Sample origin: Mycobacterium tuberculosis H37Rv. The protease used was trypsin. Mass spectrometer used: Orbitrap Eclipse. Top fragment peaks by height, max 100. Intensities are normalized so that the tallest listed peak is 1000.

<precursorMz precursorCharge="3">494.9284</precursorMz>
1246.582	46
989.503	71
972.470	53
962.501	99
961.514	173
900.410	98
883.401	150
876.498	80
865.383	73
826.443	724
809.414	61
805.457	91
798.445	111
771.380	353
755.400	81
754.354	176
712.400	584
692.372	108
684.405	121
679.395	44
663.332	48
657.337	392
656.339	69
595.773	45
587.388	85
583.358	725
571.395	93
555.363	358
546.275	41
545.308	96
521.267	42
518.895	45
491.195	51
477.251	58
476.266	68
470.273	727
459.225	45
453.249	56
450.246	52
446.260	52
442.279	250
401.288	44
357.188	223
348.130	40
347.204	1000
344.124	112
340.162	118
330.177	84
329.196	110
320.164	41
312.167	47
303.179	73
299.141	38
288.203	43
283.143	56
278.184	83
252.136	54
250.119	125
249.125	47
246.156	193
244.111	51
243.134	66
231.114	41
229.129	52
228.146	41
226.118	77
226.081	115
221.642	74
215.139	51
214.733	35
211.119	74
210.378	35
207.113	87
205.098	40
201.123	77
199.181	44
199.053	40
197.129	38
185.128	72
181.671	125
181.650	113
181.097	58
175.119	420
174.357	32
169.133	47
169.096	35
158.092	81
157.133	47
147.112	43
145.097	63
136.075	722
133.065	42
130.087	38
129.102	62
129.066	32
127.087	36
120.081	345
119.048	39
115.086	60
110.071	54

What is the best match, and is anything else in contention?
ARELLENYFTAR
Estimated probability: 99%

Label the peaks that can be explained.
120.081 -> immonium F | 136.075 -> immonium Y | 158.092 -> y1-NH3 | 175.119 -> y1 | 211.119 -> b2-NH3 | 215.139 -> internal EL-CO | 228.146 -> b2 | 229.129 -> y2-NH3 | 231.114 -> internal FT-H2O | 243.134 -> internal EL | 246.156 -> y2 | 249.125 -> internal FT | 320.164 -> y5-H2O++ | 329.196 -> a3 | 330.177 -> y3-NH3 | 340.162 -> b3-NH3 | 347.204 -> y3 | 357.188 -> b3 | 442.279 -> a4 | 453.249 -> b4-NH3 | 470.273 -> b4 | 476.266 -> y4-H2O | 477.251 -> y4-NH3 | 555.363 -> a5 | 583.358 -> b5 | 657.337 -> y5 | 684.405 -> a6 | 712.400 -> b6 | 754.354 -> y6-NH3 | 771.380 -> y6 | 798.445 -> a7 | 809.414 -> b7-NH3 | 826.443 -> b7 | 883.401 -> y7-NH3 | 961.514 -> a8 | 989.503 -> b8

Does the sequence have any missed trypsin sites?
Cleavage did not occur after R2; the total is 1.